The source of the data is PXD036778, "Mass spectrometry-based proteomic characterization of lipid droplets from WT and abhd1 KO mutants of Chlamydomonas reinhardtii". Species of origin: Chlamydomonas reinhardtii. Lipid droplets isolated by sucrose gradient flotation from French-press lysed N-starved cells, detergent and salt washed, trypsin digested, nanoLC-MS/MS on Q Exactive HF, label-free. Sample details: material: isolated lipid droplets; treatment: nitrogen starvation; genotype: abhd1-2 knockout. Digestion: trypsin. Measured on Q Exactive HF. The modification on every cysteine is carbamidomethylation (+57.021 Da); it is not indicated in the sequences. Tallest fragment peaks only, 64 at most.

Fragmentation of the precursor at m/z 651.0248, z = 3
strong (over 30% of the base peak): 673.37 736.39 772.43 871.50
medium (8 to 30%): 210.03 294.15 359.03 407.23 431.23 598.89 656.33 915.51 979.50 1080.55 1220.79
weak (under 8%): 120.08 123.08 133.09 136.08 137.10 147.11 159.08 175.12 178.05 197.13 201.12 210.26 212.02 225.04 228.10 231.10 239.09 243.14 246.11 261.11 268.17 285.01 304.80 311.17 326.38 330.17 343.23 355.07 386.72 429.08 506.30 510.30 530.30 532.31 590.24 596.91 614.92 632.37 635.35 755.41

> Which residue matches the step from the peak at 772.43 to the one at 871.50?
A difference of 99.07 is observed; it matches valine (V), residue mass 99.07.

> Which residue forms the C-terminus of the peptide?
Lysine (K)

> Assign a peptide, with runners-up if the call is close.
1) KNPVAYVVTGSVTEVLM[Oxidation]K (99%)

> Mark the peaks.
immonium Y (136.08), y1 (147.11), int(TG) (159.08), int(PV) (197.13), int(VT) (201.12), int(TE) (231.10), int(PVA) (268.17), y2 (294.15), int(NPV) (311.17), int(VTE) (330.17), y3-CH4SO (343.23), b7^2+ (386.72), y3 (407.23), int(PVAY) (431.23), y4 (506.30), b5 (510.30), int(PVAYV) (530.30), y5 (635.35), b6-NH3 (656.33), b6 (673.37), y6 (736.39), b7-NH3 (755.41), b7 (772.43), b8 (871.50), y9-CH4SO (915.51), y9 (979.50), y10 (1080.55)

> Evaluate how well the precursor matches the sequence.
Since the calculated m/z is 651.0238, the error works out to +1.5 ppm.